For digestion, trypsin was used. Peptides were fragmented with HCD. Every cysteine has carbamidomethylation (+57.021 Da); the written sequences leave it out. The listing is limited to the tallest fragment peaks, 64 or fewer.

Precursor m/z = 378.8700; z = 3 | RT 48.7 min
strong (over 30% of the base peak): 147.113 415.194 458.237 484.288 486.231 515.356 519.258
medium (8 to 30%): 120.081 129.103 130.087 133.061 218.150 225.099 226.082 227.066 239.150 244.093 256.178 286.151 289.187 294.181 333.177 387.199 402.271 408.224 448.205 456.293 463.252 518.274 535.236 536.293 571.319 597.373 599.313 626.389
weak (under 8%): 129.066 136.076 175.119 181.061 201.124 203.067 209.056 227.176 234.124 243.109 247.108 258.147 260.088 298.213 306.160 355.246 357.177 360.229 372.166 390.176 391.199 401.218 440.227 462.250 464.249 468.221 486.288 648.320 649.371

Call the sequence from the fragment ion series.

The precursor is at m/z 378.8700, its charge is 3+, and its neutral mass is 1133.588 Da.

y series read C-terminus first; origin at water plus a proton (19.018):
y1 147.113: +128.095 = K
y2 294.181: +147.068 = F
y3 408.224: +114.043 = N
y5 649.371: +241.147 = possibly L/I + Q
Gap from the last y ion to MH+: 485.22 = a gap that this step does not resolve

b ladder, read from the N-terminal end, beginning with a proton (1.007):
b2 286.151: +285.144 = possibly E + R, or V + W
b3 415.194: +129.043 = E
b4 486.231: +71.037 = A
b5 599.313: +113.082 = L/I

b 599.313 plus y 408.224 differs from the neutral mass plus two protons by 128.07 = Q

Combined: <285.144>EALQNFK. These steps give only the mass of each gap. Each L may be isoleucine.

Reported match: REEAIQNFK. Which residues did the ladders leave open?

Gap 285.144 -> RE (285.144)
Its calculated mass is 1133.583 Da, and the precursor gives 1133.588.

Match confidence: 99%
Peak identities:
120.081,immonium F
129.103,y1-H2O
130.087,y1-NH3
147.113,y1
286.151,b2
294.181,y2
387.199,a3
390.176,int. QNF
391.199,y3-NH3
408.224,y3
415.194,b3
458.237,a4
468.221,b4-H2O
486.231,b4
518.274,y4-H2O
519.258,y4-NH3
571.319,a5
599.313,b5
649.371,y5